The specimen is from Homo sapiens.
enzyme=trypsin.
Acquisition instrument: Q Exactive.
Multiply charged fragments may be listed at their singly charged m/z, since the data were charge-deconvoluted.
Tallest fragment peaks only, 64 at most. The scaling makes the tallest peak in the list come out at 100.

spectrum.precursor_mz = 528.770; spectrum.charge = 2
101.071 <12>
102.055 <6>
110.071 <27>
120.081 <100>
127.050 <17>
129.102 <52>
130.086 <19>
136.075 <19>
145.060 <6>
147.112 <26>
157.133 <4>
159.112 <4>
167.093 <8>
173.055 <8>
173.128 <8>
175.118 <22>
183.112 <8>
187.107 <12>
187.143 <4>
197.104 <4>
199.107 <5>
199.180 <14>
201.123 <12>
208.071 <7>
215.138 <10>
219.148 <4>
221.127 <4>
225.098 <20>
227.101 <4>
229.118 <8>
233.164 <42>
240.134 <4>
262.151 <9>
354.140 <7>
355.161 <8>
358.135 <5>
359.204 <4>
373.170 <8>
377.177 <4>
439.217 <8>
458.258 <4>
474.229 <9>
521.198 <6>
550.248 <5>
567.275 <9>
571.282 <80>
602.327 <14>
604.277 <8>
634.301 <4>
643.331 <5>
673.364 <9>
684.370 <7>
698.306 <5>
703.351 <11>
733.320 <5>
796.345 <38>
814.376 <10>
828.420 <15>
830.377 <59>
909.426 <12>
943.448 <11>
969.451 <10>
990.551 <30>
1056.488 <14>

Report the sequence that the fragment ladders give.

At charge 2+, a precursor m/z of 528.770 gives a neutral mass of 1055.525 Da.

y ladder from the C-terminus, baseline water + proton = 19.018:
y1 175.118: +156.100 = R
y2 262.151: +87.033 = S
y3 377.177: +115.026 = D
y4 474.229: +97.052 = P
y5 571.282: +97.053 = P
y6 684.370: +113.088 = L/I
y8 828.420: +144.050 = perhaps G + S (order unknown)
y9 943.448: +115.028 = D
Beyond the last y ion, up to the whole peptide (MH+): 113.08 = L/I

From a start of one proton (1.007), the b ions read from the N-terminal end:
b2 229.118: +228.111 = perhaps D + L/I, or E + V, or M + P (order unknown)
b4 373.170: +144.052 = perhaps G + S (order unknown)

So far the sequence reads LD<gap 144.052>LPPDSR, with masses in place of the unread parts. I and L are not distinguished.

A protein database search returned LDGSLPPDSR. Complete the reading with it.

GS weighs 144.053, for the gap of 144.052.
The peptide's calculated mass is 1055.525 Da.

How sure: confident
Annotation: y1+ = 175.118 | a2+ = 201.123 | b2+ = 229.118 | y2+ = 262.151 | b4-H2O+ = 355.161 | b4+ = 373.170 | y3+ = 377.177 | y4+ = 474.229 | y5+ = 571.282 | y6+ = 684.370 | y8+ = 828.420 | y9+ = 943.448